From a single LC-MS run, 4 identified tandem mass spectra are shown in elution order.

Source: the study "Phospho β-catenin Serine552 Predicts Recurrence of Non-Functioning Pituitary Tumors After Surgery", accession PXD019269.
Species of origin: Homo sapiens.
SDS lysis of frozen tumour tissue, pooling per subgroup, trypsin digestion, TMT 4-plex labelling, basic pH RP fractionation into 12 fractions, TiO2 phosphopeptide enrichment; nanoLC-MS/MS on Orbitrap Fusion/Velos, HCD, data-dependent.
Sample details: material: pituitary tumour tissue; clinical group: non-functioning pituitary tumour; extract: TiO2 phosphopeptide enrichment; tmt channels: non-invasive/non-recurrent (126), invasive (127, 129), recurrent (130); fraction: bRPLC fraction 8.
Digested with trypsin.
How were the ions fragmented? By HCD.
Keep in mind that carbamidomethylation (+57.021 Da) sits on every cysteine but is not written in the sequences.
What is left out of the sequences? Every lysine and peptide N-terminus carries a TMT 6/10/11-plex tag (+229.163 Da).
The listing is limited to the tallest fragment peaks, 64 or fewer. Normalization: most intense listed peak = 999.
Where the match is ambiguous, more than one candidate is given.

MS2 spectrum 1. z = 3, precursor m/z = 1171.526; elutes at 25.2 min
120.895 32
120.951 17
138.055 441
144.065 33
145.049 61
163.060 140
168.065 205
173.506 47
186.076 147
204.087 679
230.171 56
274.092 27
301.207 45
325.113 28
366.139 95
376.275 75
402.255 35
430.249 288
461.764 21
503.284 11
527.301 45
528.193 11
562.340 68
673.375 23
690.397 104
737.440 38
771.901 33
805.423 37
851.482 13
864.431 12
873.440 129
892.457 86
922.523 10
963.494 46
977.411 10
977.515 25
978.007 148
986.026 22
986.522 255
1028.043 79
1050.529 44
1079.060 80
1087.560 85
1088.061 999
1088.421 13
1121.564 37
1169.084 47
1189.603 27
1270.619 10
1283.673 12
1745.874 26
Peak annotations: y1 +K (376.275), y3 +GE (562.340), y4 +Q (690.397), y5 +D (805.423), y6 +S (892.457), y7 +A (963.494), y8 +S (1050.529), y9 +A (1121.564), y13²⁺ (771.901), b1 +A (301.207), b2 +E (430.249), b3 +P (527.301), b5 +PL (737.440), b6 +N (851.482), b7 +A (922.523), y4-NH3 (673.375), a2 (402.255), ox HexNAc fragment (138.055), ox HexNAc fragment (144.065), ox HexNAc-2H2O (168.065), ox HexNAc-H2O (186.076), ox HexNAc (204.087), ox HexHexNAc (366.139), ox Hex2HexNAc (528.193), Y0²⁺ (986.522), Y1²⁺ (1088.061), Y2²⁺ (1189.603), Y3²⁺ (1270.619), tag ion (230.171)
Likeliest peptide: AEPPLN[Glycan:HexNAc2Hex7]ASASDQGEK 90%
PTMs: an N-glycan of composition HexNAc2Hex7 on N6
Intensity explained: 79%
Precursor neutral mass: 3511.556 Da
Residues the ladder does not order: P4-L5, G13-E14

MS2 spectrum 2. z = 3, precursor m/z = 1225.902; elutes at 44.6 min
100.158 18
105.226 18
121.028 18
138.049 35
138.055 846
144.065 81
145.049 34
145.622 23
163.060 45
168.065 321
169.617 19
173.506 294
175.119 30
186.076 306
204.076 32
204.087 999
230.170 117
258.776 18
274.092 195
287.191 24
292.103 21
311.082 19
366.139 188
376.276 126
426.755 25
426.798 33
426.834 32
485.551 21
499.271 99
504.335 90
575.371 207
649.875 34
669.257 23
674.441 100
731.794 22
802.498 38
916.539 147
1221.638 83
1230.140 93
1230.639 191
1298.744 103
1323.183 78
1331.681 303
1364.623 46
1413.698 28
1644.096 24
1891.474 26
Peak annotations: y1 +K (376.276), y2 +Q (504.335), y3 +A (575.371), y4 +V (674.441), y5 +Q (802.498), y6 +N (916.539), y9 +PWV (1298.744), y9²⁺ (649.875), b1 +G (287.191), b3 +PD (499.271), ox HexNAc fragment (138.055), ox HexNAc fragment (144.065), ox HexNAc-2H2O (168.065), ox HexNAc-H2O (186.076), ox HexNAc (204.087), ox HexHexNAc (366.139), Y0²⁺ (1230.140), Y1²⁺ (1331.681), tag ion (230.170), Y0²⁺ iso1 (1230.639)
Likeliest peptide: GPDLSNCTSPWVNQVAQK with an N-glycan of about 1216 Da, composition not settled 90%
Precursor neutral mass: 3674.684 Da

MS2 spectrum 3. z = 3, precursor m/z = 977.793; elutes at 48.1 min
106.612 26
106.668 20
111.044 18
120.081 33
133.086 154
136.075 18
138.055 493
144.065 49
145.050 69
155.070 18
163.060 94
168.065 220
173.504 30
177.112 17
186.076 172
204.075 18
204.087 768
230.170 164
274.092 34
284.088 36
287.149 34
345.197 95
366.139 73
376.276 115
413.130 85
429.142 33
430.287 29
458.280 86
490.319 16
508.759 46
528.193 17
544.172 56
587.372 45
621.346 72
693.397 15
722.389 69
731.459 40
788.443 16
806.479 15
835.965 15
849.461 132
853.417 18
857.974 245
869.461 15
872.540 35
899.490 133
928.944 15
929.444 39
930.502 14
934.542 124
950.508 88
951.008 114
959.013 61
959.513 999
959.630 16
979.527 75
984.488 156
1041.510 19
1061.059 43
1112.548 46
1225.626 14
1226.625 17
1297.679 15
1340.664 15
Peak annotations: y1 +K (376.276), y2 +N (490.319), y5 +GAL (731.459), b1 +D (345.197), b2 +I (458.280), b3 +Y (621.346), b4 +T (722.389), b5 +F (869.461), b6 +D (984.488), b7 +G (1041.510), b8 +A (1112.548), b9 +L (1225.626), a2 (430.287), ox HexNAc fragment (138.055), ox HexNAc fragment (144.065), ox HexNAc-2H2O (168.065), ox HexNAc-H2O (186.076), ox HexNAc (204.087), ox HexHexNAc (366.139), ox Hex2HexNAc (528.193), Y0²⁺ (857.974), Y1²⁺ (959.513), Y2²⁺ (1061.059), immonium F (120.081), immonium Y (136.075), tag ion (230.170), b9 iso1 (1226.625)
Likeliest peptide: DIYTFDGALN[Glycan:HexNAc2Hex5]K 90%
PTMs: an N-glycan of composition HexNAc2Hex5 on N10
Intensity explained: 70%
Precursor neutral mass: 2930.357 Da
Residues the ladder does not order: none

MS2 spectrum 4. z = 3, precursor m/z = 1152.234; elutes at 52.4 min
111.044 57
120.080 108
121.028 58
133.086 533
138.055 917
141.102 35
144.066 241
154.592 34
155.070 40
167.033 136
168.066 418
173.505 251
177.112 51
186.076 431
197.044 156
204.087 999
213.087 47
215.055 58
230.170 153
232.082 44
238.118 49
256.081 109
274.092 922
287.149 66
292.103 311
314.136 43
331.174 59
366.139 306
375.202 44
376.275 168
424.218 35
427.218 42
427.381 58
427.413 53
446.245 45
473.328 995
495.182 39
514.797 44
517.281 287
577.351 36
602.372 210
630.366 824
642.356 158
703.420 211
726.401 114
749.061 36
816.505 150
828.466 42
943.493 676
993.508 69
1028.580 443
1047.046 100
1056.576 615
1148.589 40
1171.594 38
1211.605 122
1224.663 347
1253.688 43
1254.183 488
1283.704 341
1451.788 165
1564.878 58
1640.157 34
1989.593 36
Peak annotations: y1 +K (376.275), y2 +P (473.328), y3 +E (602.372), y4 +T (703.420), y5 +L (816.505), y7 +PD (1028.580), y7²⁺ (514.797), y10 +PSA (1283.704), y10²⁺ (642.356), y12 +PA (1451.788), y12²⁺ (726.401), y13 +L (1564.878), b2 +SE (446.245), b3 +A (517.281), b4 +L (630.366), b6 +PT (828.466), b7 +D (943.493), b8 +L (1056.576), b10 +PA (1224.663), ox HexNAc fragment (138.055), ox HexNAc fragment (144.066), ox HexNAc-2H2O (168.066), ox HexNAc-H2O (186.076), ox HexNAc (204.087), ox NeuAc-H2O (274.092), ox NeuAc (292.103), ox HexHexNAc (366.139), Y0²⁺ (1254.183), internal PD (213.087), internal PTD (314.136), internal PAPSA (424.218), internal LPTD (427.218), tag ion (230.170)
Likeliest peptide: SEALPTDLPAPSAPDLTEPK + O-linked sugar of composition HexNAc1Hex1NeuAc2 (+947.323 Da) (site open) 90%
Precursor neutral mass: 3453.680 Da